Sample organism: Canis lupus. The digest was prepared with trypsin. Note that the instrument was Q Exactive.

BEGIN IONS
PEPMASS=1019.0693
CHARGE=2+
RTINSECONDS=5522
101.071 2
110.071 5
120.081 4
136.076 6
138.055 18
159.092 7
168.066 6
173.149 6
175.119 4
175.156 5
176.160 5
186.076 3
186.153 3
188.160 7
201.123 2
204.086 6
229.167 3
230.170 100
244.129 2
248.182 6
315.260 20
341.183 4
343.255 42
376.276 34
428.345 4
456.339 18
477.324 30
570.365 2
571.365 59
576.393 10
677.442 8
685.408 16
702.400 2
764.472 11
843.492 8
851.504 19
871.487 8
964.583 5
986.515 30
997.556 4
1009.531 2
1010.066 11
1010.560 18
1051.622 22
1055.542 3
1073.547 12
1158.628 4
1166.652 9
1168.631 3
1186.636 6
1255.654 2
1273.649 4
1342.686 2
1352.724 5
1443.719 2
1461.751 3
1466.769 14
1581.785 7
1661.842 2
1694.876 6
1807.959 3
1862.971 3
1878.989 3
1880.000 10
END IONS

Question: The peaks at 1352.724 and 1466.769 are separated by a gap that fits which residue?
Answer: They sit 114.045 apart, and that matches asparagine (N) (residue mass 114.043).

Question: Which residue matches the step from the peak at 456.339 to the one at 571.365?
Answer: Peak-to-peak difference 115.026; matches aspartate (D), residue mass 115.027.

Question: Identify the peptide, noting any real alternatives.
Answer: (+229.16)-LLDNWDSLSSTVTK(+229.16)
Assignment confidence: 99%

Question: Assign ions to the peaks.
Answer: {"imm. W": 159.092, "int SL": 201.123, "cleaved tag": 230.170, "a1": 315.260, "b1": 343.255, "y1": 376.276, "a2": 428.345, "b2": 456.339, "y2": 477.324, "b3": 571.365, "y3": 576.393, "y4": 677.442, "b4": 685.408, "y5": 764.472, "a5": 843.492, "y6": 851.504, "b5": 871.487, "y7": 964.583, "b6": 986.515, "p-H2O++": 1010.066, "p-NH3++": 1010.560, "y8": 1051.622, "b7-H2O": 1055.542, "b7": 1073.547, "a8": 1158.628, "y9": 1166.652, "b8": 1186.636, "b9-H2O": 1255.654, "b10-H2O": 1342.686, "y10": 1352.724, "b11": 1461.751, "y11": 1466.769, "y12": 1581.785, "y13": 1694.876}

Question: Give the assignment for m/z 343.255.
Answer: The signal at m/z 343.255 corresponds to b1, namely the first residue (L), charge 1+.

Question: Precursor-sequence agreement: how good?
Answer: Calculated m/z: 1019.0671; error: +2.2 ppm.

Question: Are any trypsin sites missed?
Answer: There are none.